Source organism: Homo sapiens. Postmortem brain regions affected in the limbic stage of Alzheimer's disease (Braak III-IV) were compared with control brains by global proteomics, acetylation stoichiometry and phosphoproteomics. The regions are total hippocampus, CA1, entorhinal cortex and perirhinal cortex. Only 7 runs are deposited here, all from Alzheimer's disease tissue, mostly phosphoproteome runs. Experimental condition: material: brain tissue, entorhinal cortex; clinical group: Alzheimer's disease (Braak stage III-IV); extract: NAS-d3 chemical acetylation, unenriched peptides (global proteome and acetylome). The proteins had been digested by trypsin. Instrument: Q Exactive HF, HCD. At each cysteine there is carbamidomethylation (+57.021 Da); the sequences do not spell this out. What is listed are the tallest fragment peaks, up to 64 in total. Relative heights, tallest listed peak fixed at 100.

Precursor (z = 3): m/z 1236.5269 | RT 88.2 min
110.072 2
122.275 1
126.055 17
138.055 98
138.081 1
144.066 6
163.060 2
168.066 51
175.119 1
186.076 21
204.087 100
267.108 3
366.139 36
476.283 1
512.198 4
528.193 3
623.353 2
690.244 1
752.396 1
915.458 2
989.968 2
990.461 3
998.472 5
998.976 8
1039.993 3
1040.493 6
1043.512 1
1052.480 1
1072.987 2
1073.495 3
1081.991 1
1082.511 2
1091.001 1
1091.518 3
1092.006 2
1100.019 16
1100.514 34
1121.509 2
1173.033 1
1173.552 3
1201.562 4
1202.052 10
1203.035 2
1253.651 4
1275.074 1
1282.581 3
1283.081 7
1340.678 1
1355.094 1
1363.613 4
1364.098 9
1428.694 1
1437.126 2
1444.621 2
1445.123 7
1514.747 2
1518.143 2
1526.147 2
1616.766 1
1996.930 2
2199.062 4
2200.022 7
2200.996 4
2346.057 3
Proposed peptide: HENTSSSPIQYEFSLTR carrying about 1712 Da of N-glycan of unsettled composition
Confidence: 90%
Peak labels:
110.072: imm(H)
138.055: ox HexNAc fragment
144.066: ox HexNAc fragment
168.066: ox HexNAc-2H2O
175.119: y1
186.076: ox HexNAc-H2O
204.087: ox HexNAc
267.108: b2
366.139: ox HexHexNAc
476.283: y4
512.198: ox HexHexNAcFuc
528.193: ox Hex2HexNAc
623.353: y5
752.396: y6
915.458: y7
998.472: Y0^2+
998.976: Y0^2+ isotope
1043.512: y8
1100.019: Y1^2+
1100.514: Y1^2+ isotope
1173.033: Y1+Fuc^2+
1201.562: Y2^2+
1253.651: y10
1282.581: Y3^2+
1283.081: Y3^2+ isotope
1340.678: y11
1363.613: Y4^2+
1444.621: Y5^2+
1445.123: Y5^2+ isotope
1514.747: y13